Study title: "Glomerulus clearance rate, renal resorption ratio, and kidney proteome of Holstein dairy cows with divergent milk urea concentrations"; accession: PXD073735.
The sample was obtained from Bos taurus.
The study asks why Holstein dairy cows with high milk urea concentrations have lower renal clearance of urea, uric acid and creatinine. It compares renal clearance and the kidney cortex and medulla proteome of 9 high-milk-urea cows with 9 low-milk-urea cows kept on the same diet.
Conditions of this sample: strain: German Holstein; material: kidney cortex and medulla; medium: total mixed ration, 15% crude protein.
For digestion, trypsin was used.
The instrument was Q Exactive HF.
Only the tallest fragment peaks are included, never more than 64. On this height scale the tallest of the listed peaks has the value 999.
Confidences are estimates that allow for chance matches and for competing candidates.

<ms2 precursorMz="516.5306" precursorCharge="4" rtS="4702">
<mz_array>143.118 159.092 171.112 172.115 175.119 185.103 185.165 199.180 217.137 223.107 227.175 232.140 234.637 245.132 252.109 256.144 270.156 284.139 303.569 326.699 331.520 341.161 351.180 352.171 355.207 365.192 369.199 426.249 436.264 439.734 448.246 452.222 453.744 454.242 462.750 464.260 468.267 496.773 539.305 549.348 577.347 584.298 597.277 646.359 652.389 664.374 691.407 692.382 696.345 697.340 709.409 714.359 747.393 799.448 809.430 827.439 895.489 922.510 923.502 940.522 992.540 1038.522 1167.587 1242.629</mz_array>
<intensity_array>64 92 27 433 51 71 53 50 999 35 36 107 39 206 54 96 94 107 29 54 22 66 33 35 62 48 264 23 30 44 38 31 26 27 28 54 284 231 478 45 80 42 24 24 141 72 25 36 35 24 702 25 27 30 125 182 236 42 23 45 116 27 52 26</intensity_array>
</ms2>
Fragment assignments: {"175.119": "y1", "232.140": "y2", "369.199": "y3", "185.103": "y3(2+)", "468.267": "y4", "234.637": "y4(2+)", "539.305": "y5", "270.156": "y5(2+)", "652.389": "y6", "326.699": "y6(2+)", "709.409": "y7", "355.207": "y7(2+)", "895.489": "y8", "448.246": "y8(2+)", "992.540": "y9", "496.773": "y9(2+)", "331.520": "y9(3+)", "1242.629": "y11", "245.132": "b2", "352.171": "y3-NH3", "692.382": "y7-NH3", "439.734": "y8-NH3(2+)", "217.137": "a2", "143.118": "int GL-CO", "171.112": "int GL", "199.180": "int IL-CO", "227.175": "int IL", "252.109": "int NH", "256.144": "int PW-CO", "284.139": "int PW", "341.161": "int PWG", "351.180": "int VNH", "365.192": "int NHL", "452.222": "int NHLS", "454.242": "int PWGL", "464.260": "int LVNH", "159.092": "Imm-W"}
Peptide call: MILVNHLSYPWGLAVHGR
ID confidence: very high
Molecular formula: C96H147N27O22S | Mass error: -0.1 ppm | Protein: Low-density lipoprotein receptor-related protein 2 (LRP2, F1N6H1) | Precursor neutral mass: 2062.093 Da | Order taken from the database: M1-I2, L3-L7, S8-Y9